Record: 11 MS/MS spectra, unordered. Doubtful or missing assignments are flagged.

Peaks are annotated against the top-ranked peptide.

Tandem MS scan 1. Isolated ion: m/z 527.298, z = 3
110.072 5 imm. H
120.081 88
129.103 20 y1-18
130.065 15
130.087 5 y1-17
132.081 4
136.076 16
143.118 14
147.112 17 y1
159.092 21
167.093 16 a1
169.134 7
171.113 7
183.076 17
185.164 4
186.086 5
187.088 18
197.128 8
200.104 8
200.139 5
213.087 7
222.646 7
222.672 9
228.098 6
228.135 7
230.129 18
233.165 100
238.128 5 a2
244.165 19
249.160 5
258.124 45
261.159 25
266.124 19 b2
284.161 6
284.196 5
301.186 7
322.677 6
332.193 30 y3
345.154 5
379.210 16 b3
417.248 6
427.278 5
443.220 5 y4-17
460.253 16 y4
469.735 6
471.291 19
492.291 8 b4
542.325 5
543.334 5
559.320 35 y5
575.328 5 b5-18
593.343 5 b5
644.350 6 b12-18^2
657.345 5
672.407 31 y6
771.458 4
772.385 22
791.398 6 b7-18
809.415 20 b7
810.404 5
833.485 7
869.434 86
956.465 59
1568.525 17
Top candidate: (cam)-HALLTSEVLVQGQK
Certainty: 50%
Could also be: H(cam)ALLTSEVLVQGQK (confidence 20%)

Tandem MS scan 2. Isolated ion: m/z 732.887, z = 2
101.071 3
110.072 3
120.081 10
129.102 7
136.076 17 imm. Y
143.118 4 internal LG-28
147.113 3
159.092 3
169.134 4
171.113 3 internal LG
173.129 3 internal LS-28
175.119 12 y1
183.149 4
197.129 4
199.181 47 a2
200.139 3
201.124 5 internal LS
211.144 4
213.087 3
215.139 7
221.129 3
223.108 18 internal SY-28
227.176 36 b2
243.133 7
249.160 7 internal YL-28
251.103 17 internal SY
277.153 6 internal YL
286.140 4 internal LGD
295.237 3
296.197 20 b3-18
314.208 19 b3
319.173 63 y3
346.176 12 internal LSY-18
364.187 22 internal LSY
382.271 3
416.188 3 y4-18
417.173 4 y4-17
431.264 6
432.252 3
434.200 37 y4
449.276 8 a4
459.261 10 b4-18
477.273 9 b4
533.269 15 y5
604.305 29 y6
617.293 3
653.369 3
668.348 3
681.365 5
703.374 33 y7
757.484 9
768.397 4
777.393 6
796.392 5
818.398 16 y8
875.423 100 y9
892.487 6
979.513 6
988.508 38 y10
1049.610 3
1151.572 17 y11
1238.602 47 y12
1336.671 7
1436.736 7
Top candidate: LLSYLGDVAVN(deam)GSR
Certainty: 99%
Elemental formula: C64H105N17O22; Share of listed intensity explained: 82%; Residues the ladder does not order: G12-S13

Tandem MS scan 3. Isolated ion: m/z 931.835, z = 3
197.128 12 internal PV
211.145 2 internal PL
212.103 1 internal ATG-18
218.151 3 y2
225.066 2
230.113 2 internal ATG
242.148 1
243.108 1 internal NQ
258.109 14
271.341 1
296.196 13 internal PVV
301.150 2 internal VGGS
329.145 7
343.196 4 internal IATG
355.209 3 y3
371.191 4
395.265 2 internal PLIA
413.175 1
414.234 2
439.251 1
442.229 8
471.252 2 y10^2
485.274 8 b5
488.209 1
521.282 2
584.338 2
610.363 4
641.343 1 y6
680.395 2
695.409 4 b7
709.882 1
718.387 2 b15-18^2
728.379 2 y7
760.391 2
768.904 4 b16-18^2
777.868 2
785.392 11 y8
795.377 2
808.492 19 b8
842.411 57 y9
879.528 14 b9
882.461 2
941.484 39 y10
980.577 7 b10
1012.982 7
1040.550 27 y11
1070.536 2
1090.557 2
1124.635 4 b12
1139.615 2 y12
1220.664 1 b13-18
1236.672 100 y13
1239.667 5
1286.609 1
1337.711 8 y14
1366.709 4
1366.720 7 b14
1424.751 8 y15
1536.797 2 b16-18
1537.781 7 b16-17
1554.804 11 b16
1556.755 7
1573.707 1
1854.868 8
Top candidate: KPASTPLIATGSNQSTPVVVGGSSAQHAK selected as M+3
Certainty: 99%
Elemental formula: C119H200N36O41; Share of listed intensity explained: 80%; Residues the ladder does not order: K1-T5, P6-L7, G11-S12, N13-Q14, S24-Q26, A28-K29

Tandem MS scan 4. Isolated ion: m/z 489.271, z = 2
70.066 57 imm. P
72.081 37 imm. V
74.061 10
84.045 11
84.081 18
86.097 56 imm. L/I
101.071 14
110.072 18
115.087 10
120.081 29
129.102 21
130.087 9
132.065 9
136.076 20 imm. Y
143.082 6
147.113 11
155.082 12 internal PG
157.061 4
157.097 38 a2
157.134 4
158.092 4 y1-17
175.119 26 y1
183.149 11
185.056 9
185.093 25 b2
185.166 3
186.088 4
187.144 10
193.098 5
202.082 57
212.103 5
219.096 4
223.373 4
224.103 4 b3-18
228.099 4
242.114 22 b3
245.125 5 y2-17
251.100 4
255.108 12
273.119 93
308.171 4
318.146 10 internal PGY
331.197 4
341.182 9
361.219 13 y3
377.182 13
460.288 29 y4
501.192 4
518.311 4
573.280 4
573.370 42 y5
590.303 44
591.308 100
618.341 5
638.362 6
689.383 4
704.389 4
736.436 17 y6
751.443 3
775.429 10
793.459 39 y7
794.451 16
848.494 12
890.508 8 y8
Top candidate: SPGYLVVSR
Certainty: 90%
Elemental formula: C44H72N12O13; Share of listed intensity explained: 42%; Cleavage: one end was not made by the enzyme; Residues the ladder does not order: V7-S8

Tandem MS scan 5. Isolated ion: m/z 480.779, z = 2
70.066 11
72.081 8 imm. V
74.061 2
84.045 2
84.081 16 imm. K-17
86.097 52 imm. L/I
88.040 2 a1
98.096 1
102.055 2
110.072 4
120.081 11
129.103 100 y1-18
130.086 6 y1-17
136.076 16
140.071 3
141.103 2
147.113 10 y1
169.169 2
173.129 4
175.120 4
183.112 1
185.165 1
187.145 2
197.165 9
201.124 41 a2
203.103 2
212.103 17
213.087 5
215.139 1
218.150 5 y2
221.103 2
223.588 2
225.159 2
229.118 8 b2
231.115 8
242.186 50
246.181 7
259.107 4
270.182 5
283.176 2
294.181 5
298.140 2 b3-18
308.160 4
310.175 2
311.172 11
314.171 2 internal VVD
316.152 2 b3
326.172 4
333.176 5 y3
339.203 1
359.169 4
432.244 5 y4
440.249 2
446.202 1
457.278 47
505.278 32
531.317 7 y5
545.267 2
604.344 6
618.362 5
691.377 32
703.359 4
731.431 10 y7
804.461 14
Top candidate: DLSIVVDAK selected as M+1
Certainty: 85%
Elemental formula: C42H74N10O15; Share of listed intensity explained: 44%; Source protein: FACT complex subunit (BJF96_g7272, A0A2J8BXP5); Residues the ladder does not order: D1-L2

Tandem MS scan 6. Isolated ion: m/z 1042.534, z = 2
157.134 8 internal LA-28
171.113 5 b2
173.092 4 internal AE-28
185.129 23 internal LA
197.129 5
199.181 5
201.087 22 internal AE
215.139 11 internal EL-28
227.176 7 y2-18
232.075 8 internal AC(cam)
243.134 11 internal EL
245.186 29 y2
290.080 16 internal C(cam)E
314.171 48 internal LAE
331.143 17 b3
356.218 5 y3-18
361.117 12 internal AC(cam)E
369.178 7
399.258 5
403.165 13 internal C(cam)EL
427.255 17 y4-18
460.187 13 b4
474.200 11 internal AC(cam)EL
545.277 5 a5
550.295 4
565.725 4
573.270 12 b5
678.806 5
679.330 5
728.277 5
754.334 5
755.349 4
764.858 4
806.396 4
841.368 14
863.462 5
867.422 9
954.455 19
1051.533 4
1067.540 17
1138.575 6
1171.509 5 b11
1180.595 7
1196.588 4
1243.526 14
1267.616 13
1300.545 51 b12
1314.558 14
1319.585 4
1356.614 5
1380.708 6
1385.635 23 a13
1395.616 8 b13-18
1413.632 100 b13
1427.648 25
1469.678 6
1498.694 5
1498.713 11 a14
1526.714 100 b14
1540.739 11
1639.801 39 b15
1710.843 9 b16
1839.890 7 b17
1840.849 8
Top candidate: VAC(cam)ELSSTEGHELILAELL
Certainty: 99%
Elemental formula: C90H150N22O32S; Share of listed intensity explained: 71%; Cleavage: one end was not made by the enzyme; Residues the ladder does not order: V1-A2, S6-H11

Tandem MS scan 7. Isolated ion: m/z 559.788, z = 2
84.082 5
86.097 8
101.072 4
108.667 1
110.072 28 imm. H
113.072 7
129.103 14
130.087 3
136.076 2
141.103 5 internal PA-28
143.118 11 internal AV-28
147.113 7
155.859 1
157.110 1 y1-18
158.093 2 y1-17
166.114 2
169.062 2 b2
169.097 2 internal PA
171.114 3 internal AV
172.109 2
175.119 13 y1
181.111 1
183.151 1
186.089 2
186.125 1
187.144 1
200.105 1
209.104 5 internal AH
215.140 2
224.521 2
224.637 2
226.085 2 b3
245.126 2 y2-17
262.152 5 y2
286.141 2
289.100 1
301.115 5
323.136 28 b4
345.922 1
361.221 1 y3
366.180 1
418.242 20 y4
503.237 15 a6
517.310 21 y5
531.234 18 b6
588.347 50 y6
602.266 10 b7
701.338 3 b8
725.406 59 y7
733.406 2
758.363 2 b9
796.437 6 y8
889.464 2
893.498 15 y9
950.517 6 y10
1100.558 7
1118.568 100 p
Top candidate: AN(-nh3)GPAHAVGVSR
Certainty: 75%

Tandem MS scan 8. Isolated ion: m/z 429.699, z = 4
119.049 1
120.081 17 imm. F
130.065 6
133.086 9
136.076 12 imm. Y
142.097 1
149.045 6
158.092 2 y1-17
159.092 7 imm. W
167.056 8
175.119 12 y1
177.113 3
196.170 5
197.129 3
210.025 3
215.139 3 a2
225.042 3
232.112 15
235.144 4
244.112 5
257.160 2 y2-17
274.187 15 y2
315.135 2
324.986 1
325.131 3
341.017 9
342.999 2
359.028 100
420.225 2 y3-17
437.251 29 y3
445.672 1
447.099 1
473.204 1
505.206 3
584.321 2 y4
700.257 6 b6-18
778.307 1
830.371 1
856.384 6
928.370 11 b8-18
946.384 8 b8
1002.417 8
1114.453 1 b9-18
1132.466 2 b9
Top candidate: ELPPQDIDWFYVR, carrying a calcium ion in place of two protons (+37.947 Da) at an undetermined site
Certainty: 40%

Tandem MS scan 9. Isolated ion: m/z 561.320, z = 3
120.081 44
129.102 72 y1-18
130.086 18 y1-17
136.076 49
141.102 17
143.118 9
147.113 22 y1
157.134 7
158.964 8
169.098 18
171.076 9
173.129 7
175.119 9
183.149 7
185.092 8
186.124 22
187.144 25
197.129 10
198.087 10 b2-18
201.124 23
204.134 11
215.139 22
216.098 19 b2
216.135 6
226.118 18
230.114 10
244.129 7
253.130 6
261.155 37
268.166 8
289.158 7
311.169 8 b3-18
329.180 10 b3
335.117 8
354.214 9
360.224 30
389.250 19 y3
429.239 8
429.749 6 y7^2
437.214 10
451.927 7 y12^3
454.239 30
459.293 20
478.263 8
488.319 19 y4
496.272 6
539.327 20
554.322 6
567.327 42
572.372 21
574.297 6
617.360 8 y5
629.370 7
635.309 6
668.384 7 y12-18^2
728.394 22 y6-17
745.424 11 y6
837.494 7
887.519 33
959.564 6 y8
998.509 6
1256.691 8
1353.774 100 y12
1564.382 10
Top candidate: QSLPPSLTIQEVGK(cam)K
Certainty: 70%

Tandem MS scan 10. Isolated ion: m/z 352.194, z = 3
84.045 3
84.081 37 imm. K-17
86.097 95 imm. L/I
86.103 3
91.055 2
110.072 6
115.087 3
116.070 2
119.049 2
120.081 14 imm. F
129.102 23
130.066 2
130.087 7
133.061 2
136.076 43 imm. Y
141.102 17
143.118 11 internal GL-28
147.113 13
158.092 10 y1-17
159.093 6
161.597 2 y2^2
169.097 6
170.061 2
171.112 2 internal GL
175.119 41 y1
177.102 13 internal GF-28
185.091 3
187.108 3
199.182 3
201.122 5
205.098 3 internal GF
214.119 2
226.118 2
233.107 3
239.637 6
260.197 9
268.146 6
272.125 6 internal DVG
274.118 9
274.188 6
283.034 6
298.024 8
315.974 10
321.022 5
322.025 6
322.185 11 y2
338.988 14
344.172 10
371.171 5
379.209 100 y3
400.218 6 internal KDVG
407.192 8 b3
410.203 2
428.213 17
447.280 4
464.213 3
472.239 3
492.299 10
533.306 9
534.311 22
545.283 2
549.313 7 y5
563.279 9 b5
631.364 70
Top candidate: YKDVGLGFR
Certainty: 98%
Elemental formula: C49H75N13O13; Share of listed intensity explained: 53%; Source protein: Small ribosomal subunit protein uS17 N-terminal domain-containing protein (BJF96_g4375, A0A2J8F4N5); Cleavage: one end was not made by the enzyme; Residues the ladder does not order: Y1-D3

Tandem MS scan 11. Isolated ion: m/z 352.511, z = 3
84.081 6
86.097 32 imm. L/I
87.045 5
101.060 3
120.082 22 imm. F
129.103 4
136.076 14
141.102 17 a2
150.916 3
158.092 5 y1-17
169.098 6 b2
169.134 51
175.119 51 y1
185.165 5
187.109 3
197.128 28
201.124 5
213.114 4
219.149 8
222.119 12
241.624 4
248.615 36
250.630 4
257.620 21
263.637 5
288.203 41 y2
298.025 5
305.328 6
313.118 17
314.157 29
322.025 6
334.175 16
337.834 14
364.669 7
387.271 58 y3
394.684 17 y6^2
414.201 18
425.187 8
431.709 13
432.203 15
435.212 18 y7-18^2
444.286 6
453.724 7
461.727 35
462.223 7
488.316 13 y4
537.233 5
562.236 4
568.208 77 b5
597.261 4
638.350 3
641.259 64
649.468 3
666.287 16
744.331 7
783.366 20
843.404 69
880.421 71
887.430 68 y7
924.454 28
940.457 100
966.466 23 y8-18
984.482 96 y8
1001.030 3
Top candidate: APVFDTVIR + a calcium ion in place of two protons (+37.947 Da) (site open)
Certainty: 90%
Source protein: alcohol dehydrogenase (BJF96_g4110, A0A2J8CIU0)

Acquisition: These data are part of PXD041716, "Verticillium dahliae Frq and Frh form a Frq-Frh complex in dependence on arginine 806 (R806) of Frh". The biological material was derived from Verticillium dahliae JR2. Peptides were produced with trypsin as the protease. Note that the instrument was Q Exactive HF. Fragment peaks have been charge-reduced to 1+ wherever their charge could be determined.